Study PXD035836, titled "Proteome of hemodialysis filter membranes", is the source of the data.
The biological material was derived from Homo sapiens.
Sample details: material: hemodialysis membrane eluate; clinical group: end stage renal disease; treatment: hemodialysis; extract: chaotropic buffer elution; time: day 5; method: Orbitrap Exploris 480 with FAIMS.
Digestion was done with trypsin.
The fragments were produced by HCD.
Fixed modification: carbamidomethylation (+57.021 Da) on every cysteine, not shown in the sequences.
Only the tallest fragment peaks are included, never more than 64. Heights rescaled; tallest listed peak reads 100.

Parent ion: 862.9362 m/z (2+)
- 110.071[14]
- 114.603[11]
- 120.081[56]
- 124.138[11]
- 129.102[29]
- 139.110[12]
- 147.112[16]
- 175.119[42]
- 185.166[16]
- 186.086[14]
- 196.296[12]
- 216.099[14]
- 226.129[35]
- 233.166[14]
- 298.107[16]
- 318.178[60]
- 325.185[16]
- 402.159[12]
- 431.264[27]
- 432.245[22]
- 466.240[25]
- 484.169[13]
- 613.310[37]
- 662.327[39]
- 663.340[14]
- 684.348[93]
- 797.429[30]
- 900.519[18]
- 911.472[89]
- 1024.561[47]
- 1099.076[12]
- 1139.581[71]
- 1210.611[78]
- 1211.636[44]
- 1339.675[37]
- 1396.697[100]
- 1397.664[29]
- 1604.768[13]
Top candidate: ISQGEADINIAFYQR (99%)
PTMs: none
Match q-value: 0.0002
Organism: Homo sapiens
Precursor neutral mass: 1723.858 Da
Peak assignments: 1396.697 is y12, 684.348 is y5, 911.472 is y7, 1210.611 is y10, 1139.581 is y9, 120.081 is imm. F, 1024.561 is y8, 175.119 is y1, 1339.675 is y11, 613.310 is y4, 797.429 is y6, 466.240 is y3, 186.086 is internal-QG, 216.099 is internal-SQ